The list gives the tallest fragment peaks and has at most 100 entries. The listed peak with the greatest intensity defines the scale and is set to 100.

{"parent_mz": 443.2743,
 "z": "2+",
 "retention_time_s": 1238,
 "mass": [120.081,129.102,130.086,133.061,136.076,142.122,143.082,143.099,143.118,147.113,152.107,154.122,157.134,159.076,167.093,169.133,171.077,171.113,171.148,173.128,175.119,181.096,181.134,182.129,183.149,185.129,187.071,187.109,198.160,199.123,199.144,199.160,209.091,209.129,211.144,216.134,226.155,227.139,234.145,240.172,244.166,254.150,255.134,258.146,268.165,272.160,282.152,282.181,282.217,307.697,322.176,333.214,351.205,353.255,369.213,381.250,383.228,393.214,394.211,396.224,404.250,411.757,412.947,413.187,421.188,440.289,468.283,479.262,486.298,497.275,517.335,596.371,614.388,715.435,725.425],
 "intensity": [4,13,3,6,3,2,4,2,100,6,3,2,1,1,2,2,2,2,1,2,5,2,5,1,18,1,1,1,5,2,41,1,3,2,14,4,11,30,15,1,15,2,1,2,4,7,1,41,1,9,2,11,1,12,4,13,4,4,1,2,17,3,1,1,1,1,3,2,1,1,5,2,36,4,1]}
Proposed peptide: [+57.0215]-LTPVLSAK (80%)
Neutral mass: 884.534 Da
Assigned peaks: 143.12 (a1) | 614.39 (y6) | 244.17 (a2) | 129.10 (y1-H2O) | 307.70 (y6++) | 272.16 (b2) | 147.11 (y1) | 517.34 (y5) | 369.21 (b3) | 715.44 (y7) | 130.09 (y1-NH3) | 468.28 (b4) | 254.15 (b2-H2O) | 596.37 (y6-H2O) | 171.11 (b1) | 440.29 (a4) | 351.21 (b3-H2O)

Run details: Proteolytic enzyme: trypsin. Fragmentation: HCD; instrument: Q Exactive HF.